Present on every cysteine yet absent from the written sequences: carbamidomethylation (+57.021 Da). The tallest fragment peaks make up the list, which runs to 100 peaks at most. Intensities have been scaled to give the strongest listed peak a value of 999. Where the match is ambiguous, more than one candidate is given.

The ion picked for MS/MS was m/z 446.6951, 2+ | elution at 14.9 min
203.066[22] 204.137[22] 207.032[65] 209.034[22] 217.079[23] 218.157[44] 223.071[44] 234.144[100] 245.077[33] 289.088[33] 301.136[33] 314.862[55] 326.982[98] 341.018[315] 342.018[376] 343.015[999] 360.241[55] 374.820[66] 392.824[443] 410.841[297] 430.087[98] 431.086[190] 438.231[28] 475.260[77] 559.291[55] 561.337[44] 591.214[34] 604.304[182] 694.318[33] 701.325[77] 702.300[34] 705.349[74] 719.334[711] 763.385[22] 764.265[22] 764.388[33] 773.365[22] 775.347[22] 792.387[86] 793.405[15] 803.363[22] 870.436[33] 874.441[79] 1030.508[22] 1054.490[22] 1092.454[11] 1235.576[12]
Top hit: (+42.01)-MDEDRGK (prob. 99%)
Calculated mass: 891.3756 Da
Bonds covered: 5 of 6
Neutral mass: 891.376 Da
What each peak is: 719.334 y(6), 604.304 y(5), 475.260 y(4), 701.325 y(6)-H2O, 360.241 y(3), 702.300 y(6)-NH3, 289.088 b(2), 204.137 y(2)

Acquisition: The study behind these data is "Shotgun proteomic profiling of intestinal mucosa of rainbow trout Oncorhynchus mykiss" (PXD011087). Organism: Oncorhynchus mykiss. Sample conditions: material: posterior intestinal mucosa; treatment: Yersinia ruckeri biotype 1 (CSF007-82) bath exposure; time: 3 days post exposure; extract: FASP tryptic digest. The protease used was trypsin. The mass spectrometer was TripleTOF 5600.